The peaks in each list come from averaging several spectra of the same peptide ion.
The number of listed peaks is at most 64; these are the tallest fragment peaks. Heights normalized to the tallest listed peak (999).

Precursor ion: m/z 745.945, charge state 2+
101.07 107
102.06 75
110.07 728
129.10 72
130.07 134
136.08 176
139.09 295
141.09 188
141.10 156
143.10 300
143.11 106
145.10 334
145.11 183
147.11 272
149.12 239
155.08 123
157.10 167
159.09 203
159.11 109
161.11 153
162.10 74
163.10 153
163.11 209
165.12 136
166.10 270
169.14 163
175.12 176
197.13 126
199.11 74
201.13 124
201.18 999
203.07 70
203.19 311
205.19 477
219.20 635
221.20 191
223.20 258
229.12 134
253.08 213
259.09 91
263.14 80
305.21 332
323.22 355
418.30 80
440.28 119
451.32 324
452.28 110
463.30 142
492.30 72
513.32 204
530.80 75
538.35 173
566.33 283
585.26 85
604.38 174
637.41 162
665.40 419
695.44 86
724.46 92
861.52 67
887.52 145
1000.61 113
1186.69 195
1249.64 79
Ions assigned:
305.21 cleaved tag
451.32 y(1)
159.09 immonium W
136.08 immonium Y
604.38 b(2)
538.35 y(2)
887.52 y(5)
463.30 a(1)
1000.61 y(6)
724.46 y(4)
492.30 y(6)-NH3^2
Top candidate: (itraq8)-WIYSVSK(itraq8) (strong, 90%)
Modified residues: an iTRAQ 8-plex tag on the N-terminus and an iTRAQ 8-plex tag on K7 | Monoisotopic mass: 1489.8754 Da | Bonds covered: 5 of 6 | Source protein: Bifunctional polymyxin resistance protein ArnA (arnA, P77398) | Residues the ladder does not order: S4-V5

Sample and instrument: The material is from Escherichia coli. Which fragmentation method? HCD.